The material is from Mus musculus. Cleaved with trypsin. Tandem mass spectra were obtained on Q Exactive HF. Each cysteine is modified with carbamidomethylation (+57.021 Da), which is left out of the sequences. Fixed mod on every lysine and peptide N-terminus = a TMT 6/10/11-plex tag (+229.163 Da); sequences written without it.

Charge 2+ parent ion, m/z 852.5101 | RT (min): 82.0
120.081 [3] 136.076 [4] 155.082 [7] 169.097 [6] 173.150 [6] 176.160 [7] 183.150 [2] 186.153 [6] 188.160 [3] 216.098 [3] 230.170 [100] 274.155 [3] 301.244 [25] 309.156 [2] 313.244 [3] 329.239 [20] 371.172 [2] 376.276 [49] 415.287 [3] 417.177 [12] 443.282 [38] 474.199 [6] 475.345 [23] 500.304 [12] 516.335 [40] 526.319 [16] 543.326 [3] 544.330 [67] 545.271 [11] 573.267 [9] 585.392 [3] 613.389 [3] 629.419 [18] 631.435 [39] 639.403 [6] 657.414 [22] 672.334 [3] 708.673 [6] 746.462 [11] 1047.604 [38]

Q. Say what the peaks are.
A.
120.081: immonium F
155.082: internal PG
216.098: internal NT
230.170: tag ion
301.244: a1
329.239: b1
376.276: y1
415.287: a2
417.177: internal PGFD
443.282: b2
474.199: internal PGFDG
475.345: y2
516.335: a3
526.319: b3-H2O
544.330: b3
573.267: internal PGFDGV
629.419: a4
631.435: y4
639.403: b4-H2O
657.414: b4
746.462: y5
1047.604: y8

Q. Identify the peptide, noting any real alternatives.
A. VNTIPGFDGVVK (prob. 99%)

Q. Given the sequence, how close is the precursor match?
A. Using the theoretical m/z of 852.5085, one obtains an error of +1.9 ppm.

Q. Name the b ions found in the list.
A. b1, b2, b3 and b4.

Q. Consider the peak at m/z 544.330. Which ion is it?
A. m/z 544.330 is due to b3, that is, the first 3 residues (VNT), charge 1+.